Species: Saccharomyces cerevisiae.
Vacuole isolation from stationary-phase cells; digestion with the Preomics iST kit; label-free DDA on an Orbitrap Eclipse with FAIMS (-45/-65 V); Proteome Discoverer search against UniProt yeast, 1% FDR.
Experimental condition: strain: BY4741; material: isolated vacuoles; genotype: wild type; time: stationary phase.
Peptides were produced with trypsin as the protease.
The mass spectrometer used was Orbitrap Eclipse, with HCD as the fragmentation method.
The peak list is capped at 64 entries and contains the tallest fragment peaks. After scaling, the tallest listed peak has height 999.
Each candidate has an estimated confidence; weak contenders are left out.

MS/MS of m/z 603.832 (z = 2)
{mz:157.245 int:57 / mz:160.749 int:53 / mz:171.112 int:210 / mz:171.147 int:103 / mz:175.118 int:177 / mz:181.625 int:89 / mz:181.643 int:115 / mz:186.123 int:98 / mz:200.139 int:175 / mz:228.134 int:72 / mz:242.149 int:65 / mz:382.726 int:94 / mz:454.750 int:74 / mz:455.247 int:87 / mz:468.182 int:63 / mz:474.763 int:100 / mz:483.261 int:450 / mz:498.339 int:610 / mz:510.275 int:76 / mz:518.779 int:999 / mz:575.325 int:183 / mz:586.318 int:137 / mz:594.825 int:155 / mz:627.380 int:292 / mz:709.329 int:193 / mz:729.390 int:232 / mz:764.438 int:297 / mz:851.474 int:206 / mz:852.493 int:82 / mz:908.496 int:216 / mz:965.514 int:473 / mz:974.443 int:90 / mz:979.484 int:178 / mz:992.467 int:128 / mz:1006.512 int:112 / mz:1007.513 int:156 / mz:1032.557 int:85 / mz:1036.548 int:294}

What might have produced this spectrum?
- GLAGGSHEPIIR, probable
- GLAGGSHEPLIR, outside chance
The I/L forms fit the peaks equally well.

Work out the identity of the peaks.
175.118,y1
498.339,y4
627.380,y5
764.438,y6
382.726,y6++
851.474,y7
908.496,y8
454.750,y8++
965.514,y9
483.261,y9++
1036.548,y10
518.779,y10++
575.325,y11++
171.112,b2
242.149,b3
709.329,b8
1032.557,b11
510.275,y10-NH3++
594.825,precursor-H2O++

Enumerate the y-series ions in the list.
y1, y4, y5, y6, y7, y8, y9, y10 and y11.

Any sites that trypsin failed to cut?
None were missed.

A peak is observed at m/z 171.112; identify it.
m/z 171.112 is labelled b2, which refers to the first 2 residues (GL), charge 1+.

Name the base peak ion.
The annotation at m/z 518.779 is y10++, which stands for the last 10 residues (AGGSHEPIIR), charge 2+.